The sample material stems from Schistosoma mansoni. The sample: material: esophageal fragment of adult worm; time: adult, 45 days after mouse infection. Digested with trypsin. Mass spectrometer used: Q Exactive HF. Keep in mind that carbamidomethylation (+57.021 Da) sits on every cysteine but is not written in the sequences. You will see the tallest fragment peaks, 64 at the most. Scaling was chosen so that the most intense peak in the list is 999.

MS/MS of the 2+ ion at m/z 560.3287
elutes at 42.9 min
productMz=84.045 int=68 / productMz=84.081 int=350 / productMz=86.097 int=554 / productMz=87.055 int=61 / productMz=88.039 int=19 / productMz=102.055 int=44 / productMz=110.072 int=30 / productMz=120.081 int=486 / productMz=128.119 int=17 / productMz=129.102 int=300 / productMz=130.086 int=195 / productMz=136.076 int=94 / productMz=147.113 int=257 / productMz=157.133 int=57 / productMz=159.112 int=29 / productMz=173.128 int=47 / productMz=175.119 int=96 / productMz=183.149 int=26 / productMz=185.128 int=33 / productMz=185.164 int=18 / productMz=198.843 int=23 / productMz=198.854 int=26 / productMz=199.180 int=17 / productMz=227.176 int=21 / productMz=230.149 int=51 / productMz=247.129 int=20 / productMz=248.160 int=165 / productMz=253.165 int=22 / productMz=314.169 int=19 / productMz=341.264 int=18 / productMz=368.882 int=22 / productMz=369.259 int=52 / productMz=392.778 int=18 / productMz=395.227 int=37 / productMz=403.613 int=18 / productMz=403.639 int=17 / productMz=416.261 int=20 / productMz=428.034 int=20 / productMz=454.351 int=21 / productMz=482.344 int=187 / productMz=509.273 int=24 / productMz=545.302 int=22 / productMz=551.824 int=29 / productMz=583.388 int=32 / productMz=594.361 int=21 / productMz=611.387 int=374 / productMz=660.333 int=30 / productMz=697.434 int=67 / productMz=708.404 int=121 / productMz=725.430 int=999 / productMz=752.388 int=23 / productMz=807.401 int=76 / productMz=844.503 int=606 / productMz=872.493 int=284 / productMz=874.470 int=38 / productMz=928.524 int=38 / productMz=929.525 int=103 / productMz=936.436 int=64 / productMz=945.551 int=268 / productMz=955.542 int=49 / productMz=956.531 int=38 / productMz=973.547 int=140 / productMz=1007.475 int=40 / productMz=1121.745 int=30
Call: RLVLENFTK
Assignment confidence: 0.99
Modifications: none; Theoretical neutral mass: 1118.6448 Da; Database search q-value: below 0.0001; Protein match: Nuclear migration protein nudC (G4LYV3); Order not fixed by the main ion series: R1-V3
What each peak is:
productMz=84.045 int=68 label=imm. E-H2O / productMz=84.081 int=350 label=imm. K-NH3 / productMz=86.097 int=554 label=imm. L/I / productMz=87.055 int=61 label=imm. N / productMz=88.039 int=19 label=? / productMz=102.055 int=44 label=imm. E / productMz=110.072 int=30 label=? / productMz=120.081 int=486 label=imm. F / productMz=128.119 int=17 label=? / productMz=129.102 int=300 label=y1-H2O / productMz=130.086 int=195 label=y1-NH3 / productMz=136.076 int=94 label=? / productMz=147.113 int=257 label=y1 / productMz=157.133 int=57 label=? / productMz=159.112 int=29 label=? / productMz=173.128 int=47 label=? / productMz=175.119 int=96 label=? / productMz=183.149 int=26 label=? / productMz=185.128 int=33 label=? / productMz=185.164 int=18 label=? / productMz=198.843 int=23 label=? / productMz=198.854 int=26 label=? / productMz=199.180 int=17 label=? / productMz=227.176 int=21 label=? / productMz=230.149 int=51 label=y2-H2O / productMz=247.129 int=20 label=? / productMz=248.160 int=165 label=y2 / productMz=253.165 int=22 label=b2-NH3 / productMz=314.169 int=19 label=? / productMz=341.264 int=18 label=a3 / productMz=368.882 int=22 label=? / productMz=369.259 int=52 label=b3 / productMz=392.778 int=18 label=? / productMz=395.227 int=37 label=y3 / productMz=403.613 int=18 label=? / productMz=403.639 int=17 label=? / productMz=416.261 int=20 label=? / productMz=428.034 int=20 label=? / productMz=454.351 int=21 label=a4 / productMz=482.344 int=187 label=b4 / productMz=509.273 int=24 label=y4 / productMz=545.302 int=22 label=? / productMz=551.824 int=29 label=? / productMz=583.388 int=32 label=a5 / productMz=594.361 int=21 label=b5-NH3 / productMz=611.387 int=374 label=b5 / productMz=660.333 int=30 label=? / productMz=697.434 int=67 label=a6 / productMz=708.404 int=121 label=b6-NH3 / productMz=725.430 int=999 label=b6 / productMz=752.388 int=23 label=? / productMz=807.401 int=76 label=? / productMz=844.503 int=606 label=a7 / productMz=872.493 int=284 label=b7 / productMz=874.470 int=38 label=? / productMz=928.524 int=38 label=? / productMz=929.525 int=103 label=? / productMz=936.436 int=64 label=? / productMz=945.551 int=268 label=a8 / productMz=955.542 int=49 label=b8-H2O / productMz=956.531 int=38 label=? / productMz=973.547 int=140 label=b8 / productMz=1007.475 int=40 label=? / productMz=1121.745 int=30 label=?